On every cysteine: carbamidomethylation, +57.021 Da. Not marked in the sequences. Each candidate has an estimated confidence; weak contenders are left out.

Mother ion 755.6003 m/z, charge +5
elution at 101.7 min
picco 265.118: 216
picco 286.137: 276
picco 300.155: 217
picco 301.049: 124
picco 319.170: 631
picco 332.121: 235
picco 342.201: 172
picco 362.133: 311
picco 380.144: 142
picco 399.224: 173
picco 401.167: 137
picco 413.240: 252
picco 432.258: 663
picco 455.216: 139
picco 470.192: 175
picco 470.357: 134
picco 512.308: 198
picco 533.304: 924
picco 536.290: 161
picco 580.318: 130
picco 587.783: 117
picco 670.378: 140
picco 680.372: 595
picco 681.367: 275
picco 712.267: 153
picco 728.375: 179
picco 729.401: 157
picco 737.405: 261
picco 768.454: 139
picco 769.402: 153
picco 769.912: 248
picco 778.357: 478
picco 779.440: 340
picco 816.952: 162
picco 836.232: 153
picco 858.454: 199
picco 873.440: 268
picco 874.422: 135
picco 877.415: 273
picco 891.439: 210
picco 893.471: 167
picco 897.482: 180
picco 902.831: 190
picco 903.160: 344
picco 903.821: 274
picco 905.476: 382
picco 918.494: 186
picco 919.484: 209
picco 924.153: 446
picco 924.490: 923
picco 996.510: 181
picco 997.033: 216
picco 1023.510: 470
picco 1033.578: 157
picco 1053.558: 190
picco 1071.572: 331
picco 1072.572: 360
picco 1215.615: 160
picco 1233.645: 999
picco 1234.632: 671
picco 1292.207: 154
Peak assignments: 1233.645 y11+, 533.304 y5+, 924.490 y16-H2O++, 432.258 y4+, 319.170 y3+, 680.372 y6+, 1023.510 y9+, 924.153 y24+++, 779.440 y7+, 362.133 DTY-H2O internal, 286.137 DAV internal, 873.440 b8-H2O+, 413.240 b4+, 300.155 LDA internal, 265.118 TY internal, 891.439 b8+, 512.308 b5+, 897.482 b16++, 728.375 b7+, 399.224 LDAV internal, 342.201 b3+, 1215.615 y11-H2O+, 380.144 DTY internal, 455.216 PIED internal, 401.167 DAVD internal, 580.318 PTPQR internal
Likeliest peptide: LLDAVDTYIPTPQRPIDKPFLM(ox)PIEDVFTISGR [fairly high]
Calculated monoisotopic mass: 3772.9750 Da | Explained intensity: 54% | Backbone bonds with an ion: 14 of 32 | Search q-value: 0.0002 | Source protein: Elongation factor Tu (tufB, A0A0K2G9S8) | Protein positions: 199-231 | Taxon: Nitrospira moscoviensis | Neutral mass: 3772.965 Da | Order taken from the database: L1-D3, D6-T7, P10-I16, D17-M22, P23-I24, E25-D26, S31-R33

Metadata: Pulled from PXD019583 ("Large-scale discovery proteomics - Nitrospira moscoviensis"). Sample organism: Nitrospira moscoviensis. Recorded for this sample: run type: fraction series; strain: M-1; genome: NZ_CP011801.1; material: cells; medium: NOB mineral salts medium with nitrite; setting: membrane bioreactor, steady state; extract: soluble protein fraction, high pH reversed-phase fractionated; fraction: high pH fraction 7. Digestion was done with trypsin. Which instrument? Q Exactive.